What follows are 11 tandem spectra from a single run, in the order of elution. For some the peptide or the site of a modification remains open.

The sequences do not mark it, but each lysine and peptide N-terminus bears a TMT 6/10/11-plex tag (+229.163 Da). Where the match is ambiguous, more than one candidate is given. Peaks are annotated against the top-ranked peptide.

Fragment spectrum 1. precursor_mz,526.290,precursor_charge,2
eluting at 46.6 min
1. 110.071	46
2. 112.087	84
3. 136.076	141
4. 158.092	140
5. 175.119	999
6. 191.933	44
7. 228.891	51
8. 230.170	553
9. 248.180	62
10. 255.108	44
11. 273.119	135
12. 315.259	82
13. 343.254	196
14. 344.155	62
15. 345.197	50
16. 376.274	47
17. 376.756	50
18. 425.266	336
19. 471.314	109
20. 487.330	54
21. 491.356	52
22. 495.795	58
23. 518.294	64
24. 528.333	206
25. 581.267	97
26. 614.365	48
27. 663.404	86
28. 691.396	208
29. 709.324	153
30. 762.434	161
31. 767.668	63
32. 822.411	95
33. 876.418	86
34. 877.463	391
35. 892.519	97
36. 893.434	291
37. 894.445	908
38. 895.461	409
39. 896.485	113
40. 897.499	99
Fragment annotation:
m/z 175.119: y1
m/z 581.267: y5
m/z 709.324: y6
m/z 343.254: b1
m/z 471.314: b2
m/z 528.333: b3
m/z 691.396: b4
m/z 762.434: b5
m/z 877.463: b6
m/z 158.092: y1-NH3
m/z 273.119: y2-NH3
m/z 344.155: y3-NH3
m/z 315.259: a1
m/z 663.404: a4
m/z 112.087: imm R-NH3
m/z 136.076: imm Y
m/z 230.170: intact tag
First choice: LQGYADR (0.95)

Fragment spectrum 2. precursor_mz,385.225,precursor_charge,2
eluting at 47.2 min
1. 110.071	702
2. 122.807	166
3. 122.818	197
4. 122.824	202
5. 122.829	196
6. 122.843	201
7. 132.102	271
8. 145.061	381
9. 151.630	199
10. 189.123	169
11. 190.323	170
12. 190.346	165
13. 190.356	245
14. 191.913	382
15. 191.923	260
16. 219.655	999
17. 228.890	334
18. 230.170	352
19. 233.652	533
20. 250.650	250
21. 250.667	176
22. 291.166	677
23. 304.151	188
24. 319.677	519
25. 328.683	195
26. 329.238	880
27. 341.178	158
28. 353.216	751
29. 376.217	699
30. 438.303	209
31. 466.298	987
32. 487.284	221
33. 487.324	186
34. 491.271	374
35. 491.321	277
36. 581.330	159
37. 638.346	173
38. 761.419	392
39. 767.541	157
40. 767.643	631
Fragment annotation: no ion series assigned
First choice: none found

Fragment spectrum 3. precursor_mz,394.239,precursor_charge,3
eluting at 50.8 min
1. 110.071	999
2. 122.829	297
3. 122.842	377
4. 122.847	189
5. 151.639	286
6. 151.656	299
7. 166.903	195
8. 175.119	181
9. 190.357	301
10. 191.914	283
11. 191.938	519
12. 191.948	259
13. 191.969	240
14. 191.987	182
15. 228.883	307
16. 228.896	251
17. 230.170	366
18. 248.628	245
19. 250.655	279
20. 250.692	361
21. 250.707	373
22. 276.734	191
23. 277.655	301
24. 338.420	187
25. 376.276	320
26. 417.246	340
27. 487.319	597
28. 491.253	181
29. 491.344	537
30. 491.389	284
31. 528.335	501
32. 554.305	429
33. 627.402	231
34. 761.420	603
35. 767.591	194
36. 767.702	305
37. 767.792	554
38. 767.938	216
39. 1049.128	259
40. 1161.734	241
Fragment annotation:
m/z 175.119: y1
m/z 417.246: y3
m/z 554.305: y4
m/z 277.655: y4++
m/z 528.335: b3
m/z 627.402: b4
m/z 110.071: imm H
m/z 230.170: intact tag
First choice: ALNVHELR (0.45)

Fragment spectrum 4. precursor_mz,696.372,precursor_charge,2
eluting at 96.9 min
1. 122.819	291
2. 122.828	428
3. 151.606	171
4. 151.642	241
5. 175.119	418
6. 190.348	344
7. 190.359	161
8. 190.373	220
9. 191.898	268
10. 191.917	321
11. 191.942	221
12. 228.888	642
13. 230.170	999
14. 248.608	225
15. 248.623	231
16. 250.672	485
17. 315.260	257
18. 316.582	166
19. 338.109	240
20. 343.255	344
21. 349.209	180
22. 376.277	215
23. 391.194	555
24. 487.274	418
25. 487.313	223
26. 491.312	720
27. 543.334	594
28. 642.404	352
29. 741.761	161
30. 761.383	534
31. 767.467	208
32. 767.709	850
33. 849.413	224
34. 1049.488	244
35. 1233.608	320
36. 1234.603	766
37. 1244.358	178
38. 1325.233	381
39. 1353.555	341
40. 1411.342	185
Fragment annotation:
m/z 175.119: y1
m/z 391.194: y3
m/z 849.413: y7
m/z 1049.488: y9
m/z 343.255: b1
m/z 543.334: b3
m/z 642.404: b4
m/z 315.260: a1
m/z 230.170: intact tag
First choice: IAEVPFDSER (0.70)

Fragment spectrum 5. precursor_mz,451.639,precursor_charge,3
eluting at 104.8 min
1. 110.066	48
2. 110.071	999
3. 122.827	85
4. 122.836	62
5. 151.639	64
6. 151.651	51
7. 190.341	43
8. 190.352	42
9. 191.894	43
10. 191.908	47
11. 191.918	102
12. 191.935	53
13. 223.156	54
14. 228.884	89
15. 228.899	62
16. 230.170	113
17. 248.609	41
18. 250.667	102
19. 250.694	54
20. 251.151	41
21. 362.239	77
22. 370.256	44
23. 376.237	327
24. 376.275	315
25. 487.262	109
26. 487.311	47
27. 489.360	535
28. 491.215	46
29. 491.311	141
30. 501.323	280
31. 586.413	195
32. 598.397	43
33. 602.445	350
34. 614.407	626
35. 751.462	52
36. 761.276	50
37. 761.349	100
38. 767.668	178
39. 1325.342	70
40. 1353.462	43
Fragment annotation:
m/z 376.275: y1
m/z 489.360: y2
m/z 602.445: y3
m/z 370.256: y4++
m/z 501.323: b3
m/z 614.407: b4
m/z 751.462: b5
m/z 376.237: b5++
m/z 586.413: a4
m/z 223.156: int. LH-CO
m/z 251.151: int. LH
m/z 110.071: imm H
m/z 230.170: intact tag
First choice: TLGLHLIK (0.80)

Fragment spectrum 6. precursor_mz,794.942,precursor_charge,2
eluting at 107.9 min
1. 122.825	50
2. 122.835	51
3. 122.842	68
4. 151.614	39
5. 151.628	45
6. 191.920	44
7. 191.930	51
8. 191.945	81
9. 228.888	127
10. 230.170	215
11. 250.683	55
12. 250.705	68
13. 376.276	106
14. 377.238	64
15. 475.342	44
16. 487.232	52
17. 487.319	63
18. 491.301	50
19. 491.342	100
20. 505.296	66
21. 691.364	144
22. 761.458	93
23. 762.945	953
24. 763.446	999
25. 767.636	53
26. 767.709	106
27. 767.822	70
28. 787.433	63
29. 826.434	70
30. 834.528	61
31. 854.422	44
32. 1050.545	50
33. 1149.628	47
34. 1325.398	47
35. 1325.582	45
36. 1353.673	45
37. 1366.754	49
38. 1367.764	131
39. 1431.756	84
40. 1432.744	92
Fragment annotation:
m/z 376.276: y1
m/z 475.342: y2
m/z 377.238: b1
m/z 505.296: b2
m/z 691.364: b4
m/z 854.422: b5
m/z 834.528: y5-CH4SO
m/z 1050.545: b7-CH4SO
m/z 826.434: a5
m/z 762.945: precursor-CH4SO++
m/z 230.170: intact tag
m/z 763.446: precursor-CH4SO++ 13C
First choice: FQADYM[Oxidation]LVK (0.85)

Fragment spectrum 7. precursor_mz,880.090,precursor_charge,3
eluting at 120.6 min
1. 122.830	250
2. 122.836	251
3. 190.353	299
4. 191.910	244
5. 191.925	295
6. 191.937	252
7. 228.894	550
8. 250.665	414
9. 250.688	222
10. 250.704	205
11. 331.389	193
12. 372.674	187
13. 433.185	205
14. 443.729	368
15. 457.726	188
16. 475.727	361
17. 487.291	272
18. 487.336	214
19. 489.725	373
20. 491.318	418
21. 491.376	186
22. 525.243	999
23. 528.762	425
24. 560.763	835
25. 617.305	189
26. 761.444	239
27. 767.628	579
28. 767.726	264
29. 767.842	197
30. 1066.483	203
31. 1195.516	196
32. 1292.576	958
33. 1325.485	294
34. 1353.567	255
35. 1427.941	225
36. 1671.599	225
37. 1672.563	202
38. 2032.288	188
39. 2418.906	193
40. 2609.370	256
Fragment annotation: no ion series assigned
First choice: no reliable match

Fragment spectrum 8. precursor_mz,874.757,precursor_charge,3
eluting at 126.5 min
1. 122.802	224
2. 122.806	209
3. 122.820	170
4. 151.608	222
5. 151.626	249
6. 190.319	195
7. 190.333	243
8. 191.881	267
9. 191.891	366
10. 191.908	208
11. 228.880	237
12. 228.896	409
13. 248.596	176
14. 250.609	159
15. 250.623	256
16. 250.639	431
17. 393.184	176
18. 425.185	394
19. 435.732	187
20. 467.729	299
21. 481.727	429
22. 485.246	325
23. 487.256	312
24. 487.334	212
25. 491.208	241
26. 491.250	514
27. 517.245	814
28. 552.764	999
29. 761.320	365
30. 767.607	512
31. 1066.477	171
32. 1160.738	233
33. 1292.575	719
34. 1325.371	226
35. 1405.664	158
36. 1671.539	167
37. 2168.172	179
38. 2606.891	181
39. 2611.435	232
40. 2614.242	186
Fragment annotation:
m/z 1066.477: y10
m/z 1292.575: y12
m/z 1405.664: y13
m/z 425.185: b5++
m/z 481.727: b6++
m/z 517.245: b7++
m/z 552.764: b8++
First choice: M[Oxidation]M[Oxidation]HMGIAAILPEGDDESLAGFR (0.55) / M[Oxidation]MHM[Oxidation]GIAAILPEGDDESLAGFR (0.25) / MM[Oxidation]HM[Oxidation]GIAAILPEGDDESLAGFR (0.10)
The doubt is over which residue is modified.

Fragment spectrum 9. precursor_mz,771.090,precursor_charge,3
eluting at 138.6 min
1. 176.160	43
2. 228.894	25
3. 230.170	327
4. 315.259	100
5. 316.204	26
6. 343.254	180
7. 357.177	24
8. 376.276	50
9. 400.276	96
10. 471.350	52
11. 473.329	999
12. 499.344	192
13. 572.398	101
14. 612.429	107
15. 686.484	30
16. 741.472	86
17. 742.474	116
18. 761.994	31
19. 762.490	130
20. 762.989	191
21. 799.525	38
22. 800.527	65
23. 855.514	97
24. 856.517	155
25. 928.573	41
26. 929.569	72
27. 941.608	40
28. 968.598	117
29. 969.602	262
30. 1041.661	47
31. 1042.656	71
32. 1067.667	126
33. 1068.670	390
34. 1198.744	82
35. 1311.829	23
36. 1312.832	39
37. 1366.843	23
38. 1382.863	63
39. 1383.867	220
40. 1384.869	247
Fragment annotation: no ion series assigned
First choice: not identified
Part of the spectrum fits: IGVIENLVPK [z=2] - y1 376.276, b2 400.276, y2 473.329, b3 499.344, y3 572.398, b4 612.429, b5 741.472, y5 799.525, b6 855.514, y6 928.573, b7 968.598, b8 1067.667

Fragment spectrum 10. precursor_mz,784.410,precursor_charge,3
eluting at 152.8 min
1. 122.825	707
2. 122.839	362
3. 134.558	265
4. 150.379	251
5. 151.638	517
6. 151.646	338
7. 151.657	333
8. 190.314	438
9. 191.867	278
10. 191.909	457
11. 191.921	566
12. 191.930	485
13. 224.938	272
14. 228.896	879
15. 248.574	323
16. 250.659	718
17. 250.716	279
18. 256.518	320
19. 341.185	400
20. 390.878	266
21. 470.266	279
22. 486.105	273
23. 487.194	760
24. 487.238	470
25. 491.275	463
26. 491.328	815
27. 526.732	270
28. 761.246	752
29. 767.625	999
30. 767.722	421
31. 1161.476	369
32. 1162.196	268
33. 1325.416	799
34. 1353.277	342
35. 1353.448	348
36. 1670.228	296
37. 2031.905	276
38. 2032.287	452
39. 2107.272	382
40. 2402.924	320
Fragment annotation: no ion series assigned
First choice: not identified

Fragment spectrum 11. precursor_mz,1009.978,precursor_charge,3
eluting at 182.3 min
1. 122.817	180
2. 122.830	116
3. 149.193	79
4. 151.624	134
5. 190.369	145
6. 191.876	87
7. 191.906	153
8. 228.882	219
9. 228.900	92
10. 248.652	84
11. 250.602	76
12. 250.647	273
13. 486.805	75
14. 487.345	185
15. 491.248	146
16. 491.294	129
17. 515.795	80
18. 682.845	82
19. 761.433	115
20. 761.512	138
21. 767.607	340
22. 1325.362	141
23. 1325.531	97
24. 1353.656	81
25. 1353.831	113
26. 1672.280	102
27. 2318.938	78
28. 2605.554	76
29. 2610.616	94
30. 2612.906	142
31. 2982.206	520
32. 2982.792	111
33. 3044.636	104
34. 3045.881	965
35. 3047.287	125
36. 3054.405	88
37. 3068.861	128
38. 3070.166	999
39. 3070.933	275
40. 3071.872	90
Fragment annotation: no ion series assigned
First choice: unassigned

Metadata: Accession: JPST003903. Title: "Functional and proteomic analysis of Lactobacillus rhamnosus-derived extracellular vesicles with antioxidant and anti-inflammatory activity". This sample is of Lacticaseibacillus rhamnosus origin. Vesicles lysed in 8 M urea, reduced with DTT, alkylated with iodoacetamide, trypsin digested, C18 desalted, TMT 6-plex labelled and pooled; nano-LC on PepMap C18 50 cm, 180 min gradient, Orbitrap Exploris 480. Sample details: strain: BS-Pro-8 (KCTC 15876BP); material: bacterial vesicles (extracellular vesicles and cell-derived vesicles, pooled); method: TMT 6-plex, nano-LC C18, Orbitrap Exploris 480; tmt channels: extracellular vesicles and cell-derived vesicles. Proteins were subjected to digestion with trypsin. Frag. method: HCD.